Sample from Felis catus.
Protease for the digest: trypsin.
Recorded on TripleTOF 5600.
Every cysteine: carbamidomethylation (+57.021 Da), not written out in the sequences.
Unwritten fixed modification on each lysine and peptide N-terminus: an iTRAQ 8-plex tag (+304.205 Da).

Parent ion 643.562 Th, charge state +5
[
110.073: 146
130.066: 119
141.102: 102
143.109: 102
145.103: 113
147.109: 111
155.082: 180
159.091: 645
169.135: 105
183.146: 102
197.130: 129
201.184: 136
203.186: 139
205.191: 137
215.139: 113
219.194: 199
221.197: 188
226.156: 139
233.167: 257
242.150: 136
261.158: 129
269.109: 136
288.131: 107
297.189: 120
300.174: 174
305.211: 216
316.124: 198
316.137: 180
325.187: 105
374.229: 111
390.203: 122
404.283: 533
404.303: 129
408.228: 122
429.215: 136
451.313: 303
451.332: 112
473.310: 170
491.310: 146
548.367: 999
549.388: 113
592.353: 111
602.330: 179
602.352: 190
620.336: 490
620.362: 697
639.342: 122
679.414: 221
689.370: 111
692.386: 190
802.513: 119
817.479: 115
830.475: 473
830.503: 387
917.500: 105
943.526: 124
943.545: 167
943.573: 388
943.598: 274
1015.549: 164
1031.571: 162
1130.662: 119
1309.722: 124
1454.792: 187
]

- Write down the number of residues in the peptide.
  Length: 23 residues.

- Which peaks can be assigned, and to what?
  immonium H at 110.073; int(GP) at 155.082; immonium W at 159.091; int(PV) at 197.130; int(LQ) at 242.150; int(LF) at 261.158; intact tag at 305.211; int(AGPV) at 325.187; int(ELF) at 390.203; b1 at 404.283; y1 at 451.313; b2-H2O at 473.310; b2 at 491.310; y2 at 548.367; a3 at 592.353; b3-H2O at 602.352; b3 at 620.362; y3 at 679.414; y10²⁺ at 692.386; b5 at 830.503; y5 at 917.500; b6 at 943.573; y6 at 1031.571; y9-NH3 at 1309.722; y11 at 1454.792

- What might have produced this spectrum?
  VSEPLLWELFLQAGPVVNTHMPK
Confidence in the match: high, 99%

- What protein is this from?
  RRM domain-containing protein (SF3B4, A0ABI8AAL3), residues 24 to 46.

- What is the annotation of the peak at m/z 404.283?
  m/z 404.283 is b1: the first residue (V), charge 1+.